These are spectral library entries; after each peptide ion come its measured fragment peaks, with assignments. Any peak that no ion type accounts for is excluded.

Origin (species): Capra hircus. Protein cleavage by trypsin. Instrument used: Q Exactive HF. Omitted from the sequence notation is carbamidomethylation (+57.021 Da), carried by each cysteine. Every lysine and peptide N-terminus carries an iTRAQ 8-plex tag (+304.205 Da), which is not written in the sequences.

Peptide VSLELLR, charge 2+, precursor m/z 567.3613
102.0548  14 "imm E" | 112.0872  9 "imm R-NH3" | 158.0920  17 "y1-NH3" | 173.1290  7 "int SL-CO" | 175.1189  100 "y1"
199.1811  9 "int LL-CO" | 201.1236  13 "int SL" | 227.1757  8 "int LL" | 243.1349  13 "int LE" | 271.1761  22 "y2-NH3"
288.2042  11 "y2" | 330.1669  25 "int SLE" | 356.2157  7 "int LEL" | 376.2812  8 "a1" | 384.2609  11 "y3-NH3"
401.2875  39 "y3" | 404.2773  37 "b1" | 443.2506  9 "int SLEL" | 473.2999  12 "b2-H2O" | 491.3082  18 "b2"
530.3292  15 "y4" | 576.4045  5 "a3" | 586.3842  6 "b3-H2O" | 604.3918  15 "b3" | 643.4196  17 "y5"
705.4429  6 "a4" | 730.4454  66 "y6" | 733.4357  53 "b4" | 846.5146  12 "b5"
Confidence: 99%

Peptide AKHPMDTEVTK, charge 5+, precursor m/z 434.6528
102.0553  15 "imm E" | 110.0714  44 "imm H" | 276.6849  14 "y2++" | 305.2097  17 "cleaved tag" | 315.8718  30 "b3+++"
346.1236  8 "int DTE" | 348.2191  6 "b4+++" | 376.2455  13 "b1" | 391.9050  15 "b5+++" | 404.7756  77 "b2++"
430.2459  66 "b6+++" | 451.3139  56 "y1" | 463.9282  13 "b7+++" | 473.3045  100 "b3++" | 506.9410  10 "b8+++"
552.3634  29 "y2" | 587.3493  5 "b5++" | 644.8677  16 "b6++" | 686.3807  10 "b7-H2O++"
Confidence: 99%

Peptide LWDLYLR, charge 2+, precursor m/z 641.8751
136.0748  59 "imm Y" | 158.0925  17 "y1-NH3" | 175.1190  98 "y1" | 271.1776  23 "y2-NH3" | 277.1569  16 "int LY"
288.2036  19 "y2" | 302.1160  13 "int WD" | 415.1958  35 "int WDL" | 418.2955  38 "b1" | 434.2420  18 "y3-NH3"
564.3501  100 "y4" | 679.3816  29 "y5" | 719.3997  58 "b3" | 832.4979  15 "b4" | 865.4731  31 "y6"
Confidence: 99%